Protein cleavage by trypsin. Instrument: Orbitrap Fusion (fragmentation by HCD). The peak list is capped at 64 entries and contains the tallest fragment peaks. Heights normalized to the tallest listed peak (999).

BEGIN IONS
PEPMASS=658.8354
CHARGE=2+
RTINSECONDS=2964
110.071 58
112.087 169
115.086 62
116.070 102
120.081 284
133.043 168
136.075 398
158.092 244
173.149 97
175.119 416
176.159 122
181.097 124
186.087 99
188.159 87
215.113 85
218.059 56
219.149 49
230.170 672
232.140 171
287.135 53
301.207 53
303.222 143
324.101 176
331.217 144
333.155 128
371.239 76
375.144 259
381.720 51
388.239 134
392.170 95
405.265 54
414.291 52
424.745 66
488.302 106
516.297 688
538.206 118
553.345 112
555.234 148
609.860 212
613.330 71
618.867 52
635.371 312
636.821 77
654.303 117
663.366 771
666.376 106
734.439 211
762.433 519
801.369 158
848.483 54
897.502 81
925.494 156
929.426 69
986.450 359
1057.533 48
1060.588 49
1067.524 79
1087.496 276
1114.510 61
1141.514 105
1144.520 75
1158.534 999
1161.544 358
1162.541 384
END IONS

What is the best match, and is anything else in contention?
(+229.16)-TGQFVYC(+57.02)GR 99%

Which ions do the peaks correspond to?
175.119 y1, 232.140 y2, 392.170 y3, 555.234 y4, 654.303 y5, 801.369 y6, 929.426 y7, 986.450 y8, 331.217 b1, 388.239 b2, 516.297 b3, 663.366 b4, 762.433 b5, 925.494 b6, 158.092 y1-NH3, 215.113 y2-NH3, 375.144 y3-NH3, 538.206 y4-NH3, 1067.524 b7-H2O, 303.222 a1, 488.302 a3, 635.371 a4, 734.439 a5, 897.502 a6, 186.087 internal GQ, 218.059 internal C(+57.02)G, 324.101 internal YC(+57.02), 333.155 internal GQF, 112.087 imm. R-NH3, 120.081 imm. F, 133.043 imm. C(cam), 136.075 imm. Y, 230.170 tag ion